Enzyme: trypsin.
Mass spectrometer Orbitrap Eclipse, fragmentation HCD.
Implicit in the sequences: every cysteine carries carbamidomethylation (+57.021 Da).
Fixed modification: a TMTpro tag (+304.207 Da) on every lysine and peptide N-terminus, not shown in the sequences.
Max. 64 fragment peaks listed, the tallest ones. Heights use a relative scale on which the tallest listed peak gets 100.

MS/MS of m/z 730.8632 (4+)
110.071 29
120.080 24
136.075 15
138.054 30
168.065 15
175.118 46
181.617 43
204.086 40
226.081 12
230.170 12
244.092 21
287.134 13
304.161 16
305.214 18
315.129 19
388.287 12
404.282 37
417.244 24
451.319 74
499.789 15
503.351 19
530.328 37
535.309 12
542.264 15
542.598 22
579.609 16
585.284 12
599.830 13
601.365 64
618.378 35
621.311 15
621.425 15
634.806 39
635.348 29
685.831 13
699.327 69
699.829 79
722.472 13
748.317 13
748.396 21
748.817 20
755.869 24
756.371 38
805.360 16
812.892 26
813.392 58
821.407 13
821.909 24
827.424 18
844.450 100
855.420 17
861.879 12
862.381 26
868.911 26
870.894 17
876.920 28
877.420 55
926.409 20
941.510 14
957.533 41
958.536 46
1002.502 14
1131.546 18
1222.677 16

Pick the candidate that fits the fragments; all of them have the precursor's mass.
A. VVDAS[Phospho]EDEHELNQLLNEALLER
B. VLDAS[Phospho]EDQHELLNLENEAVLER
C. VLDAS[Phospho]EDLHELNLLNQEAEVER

A, VVDAS[Phospho]EDEHELNQLLNEALLER. Tally of matched b and y ions: 12 for A, 4 for B and 3 for C.

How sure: 99%
What each peak is:
175.118  y1
304.161  y2
417.244  y3
530.328  y4
601.365  y5
844.450  y7
957.533  y8
404.282  b1
503.351  b2
618.378  b3
748.317  b10++
861.879  b12++
287.134  y2-NH3
827.424  y7-NH3
1002.502  b7-H3PO4
1131.546  b8-H3PO4
634.806  b9-H3PO4++
699.327  b10-H3PO4++
755.869  b11-H3PO4++
812.892  b12-H3PO4++
876.920  b13-H3PO4++
226.081  NE-H2O internal
244.092  NE internal
315.129  NEA internal
110.071  H immonium
305.214  cleaved tag
699.829  b10-H3PO4++ isotope
748.817  b10++ isotope
756.371  b11-H3PO4++ isotope
862.381  b12++ isotope
877.420  b13-H3PO4++ isotope
958.536  y8 isotope